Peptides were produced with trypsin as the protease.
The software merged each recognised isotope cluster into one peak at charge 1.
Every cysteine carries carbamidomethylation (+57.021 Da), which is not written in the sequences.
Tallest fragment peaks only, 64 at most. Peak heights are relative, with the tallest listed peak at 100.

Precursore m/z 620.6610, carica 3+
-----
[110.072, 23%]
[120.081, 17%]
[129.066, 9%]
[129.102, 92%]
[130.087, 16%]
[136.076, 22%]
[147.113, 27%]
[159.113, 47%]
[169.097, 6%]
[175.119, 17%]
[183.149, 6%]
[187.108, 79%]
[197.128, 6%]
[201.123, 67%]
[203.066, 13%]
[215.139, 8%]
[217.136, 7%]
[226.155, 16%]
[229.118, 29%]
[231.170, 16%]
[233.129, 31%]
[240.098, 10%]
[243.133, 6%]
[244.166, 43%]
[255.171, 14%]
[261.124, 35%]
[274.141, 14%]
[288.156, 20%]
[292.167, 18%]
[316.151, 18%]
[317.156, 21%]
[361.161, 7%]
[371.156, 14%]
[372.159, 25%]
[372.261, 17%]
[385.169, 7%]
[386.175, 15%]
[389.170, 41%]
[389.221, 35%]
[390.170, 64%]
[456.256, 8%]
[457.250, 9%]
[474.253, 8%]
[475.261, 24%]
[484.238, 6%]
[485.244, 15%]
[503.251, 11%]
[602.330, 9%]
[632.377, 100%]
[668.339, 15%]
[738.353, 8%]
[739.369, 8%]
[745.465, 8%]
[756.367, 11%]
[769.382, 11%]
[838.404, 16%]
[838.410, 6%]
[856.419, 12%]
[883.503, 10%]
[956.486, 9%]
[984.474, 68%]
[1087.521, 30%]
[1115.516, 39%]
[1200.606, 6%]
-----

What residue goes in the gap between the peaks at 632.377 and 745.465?
Subtraction gives 113.088, which matches the residue mass of leucine or isoleucine (L/I) (113.084).

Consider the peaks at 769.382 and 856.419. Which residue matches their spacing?
Gap 87.037: serine (S), residue mass 87.032.

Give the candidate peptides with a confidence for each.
{"DIARPDTSQMIPYKPK": "high, 99%"}

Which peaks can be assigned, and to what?
y1 +K 147.113
y2 +P 244.166
y3 +K 372.261
y5 +PY 632.377
y6 +I 745.465
b2 +DI 229.118
b4 +AR 456.256
b6 +PD 668.339
b7 +T 769.382
b8 +S 856.419
b9 +Q 984.474
b10 +M 1115.516
y1-H2O 129.102
y1-NH3 130.087
y2-H2O 226.155
b8-H2O 838.404
a2 201.123
a9 956.486
a10 1087.521
internal-PYK 389.221
immonium Y 136.076

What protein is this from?
Protein suppressor of forked (LOC118280369, A0A9R0DJ45, Spodoptera frugiperda), residues 586 to 601; number of other genes with the same peptide: 2.

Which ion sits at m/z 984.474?
The ion b9 accounts for m/z 984.474: the first 9 residues (DIARPDTSQ), charge 1+.

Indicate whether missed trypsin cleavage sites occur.
No, none.

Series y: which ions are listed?
y1, y2, y3, y5 and y6.